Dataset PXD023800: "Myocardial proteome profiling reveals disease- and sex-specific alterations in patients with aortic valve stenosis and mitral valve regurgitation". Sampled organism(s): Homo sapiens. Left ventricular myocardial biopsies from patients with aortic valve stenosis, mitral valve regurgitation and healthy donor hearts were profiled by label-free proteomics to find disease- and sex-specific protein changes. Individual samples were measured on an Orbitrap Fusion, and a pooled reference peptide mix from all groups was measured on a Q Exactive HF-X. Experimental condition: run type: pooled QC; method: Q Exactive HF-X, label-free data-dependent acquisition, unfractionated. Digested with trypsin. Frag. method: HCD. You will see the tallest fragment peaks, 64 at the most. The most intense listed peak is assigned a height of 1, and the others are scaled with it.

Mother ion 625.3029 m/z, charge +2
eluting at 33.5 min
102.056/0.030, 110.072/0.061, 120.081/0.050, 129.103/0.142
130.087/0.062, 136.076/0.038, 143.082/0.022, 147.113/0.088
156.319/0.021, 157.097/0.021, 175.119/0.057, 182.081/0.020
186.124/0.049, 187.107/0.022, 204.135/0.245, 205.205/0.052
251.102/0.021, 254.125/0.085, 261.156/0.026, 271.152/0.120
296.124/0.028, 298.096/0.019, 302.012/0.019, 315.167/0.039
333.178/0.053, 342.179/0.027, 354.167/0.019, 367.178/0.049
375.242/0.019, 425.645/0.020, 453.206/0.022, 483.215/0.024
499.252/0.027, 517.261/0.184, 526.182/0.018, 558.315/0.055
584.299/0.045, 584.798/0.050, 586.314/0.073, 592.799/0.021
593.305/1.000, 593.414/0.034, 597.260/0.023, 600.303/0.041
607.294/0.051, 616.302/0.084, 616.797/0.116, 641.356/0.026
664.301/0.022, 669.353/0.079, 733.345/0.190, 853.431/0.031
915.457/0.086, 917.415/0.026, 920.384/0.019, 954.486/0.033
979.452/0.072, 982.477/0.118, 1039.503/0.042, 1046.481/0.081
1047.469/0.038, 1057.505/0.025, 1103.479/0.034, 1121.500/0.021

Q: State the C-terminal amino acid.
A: Lysine (K)

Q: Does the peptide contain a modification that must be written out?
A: Yes. The peptide carries the following: oxidation on M6.

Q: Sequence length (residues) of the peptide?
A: It has 11 residues.

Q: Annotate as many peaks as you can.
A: 147.113 y1 | 204.135 y2 | 333.178 y3 | 517.261 y5 | 664.301 y6 | 979.452 y9 | 271.152 b2 | 586.314 b5 | 733.345 b6 | 367.178 b6++ | 917.415 b8 | 1046.481 b9 | 1103.479 b10 | 129.103 y1-H2O | 130.087 y1-NH3 | 186.124 y2-H2O | 187.107 y2-NH3 | 315.167 y3-H2O | 499.252 y5-H2O | 600.303 y6-CH4SO | 915.457 y9-CH4SO | 254.125 b2-NH3 | 669.353 b6-CH4SO | 853.431 b8-CH4SO | 982.477 b9-CH4SO | 1039.503 b10-CH4SO | 558.315 a5 | 593.305 precursor-CH4SO++ | 616.302 precursor-H2O++ | 616.797 precursor-NH3++ | 102.056 imm. E | 120.081 imm. F

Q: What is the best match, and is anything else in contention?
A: NRPAFM[+15.9949]PSEGK
Reliability: 0.99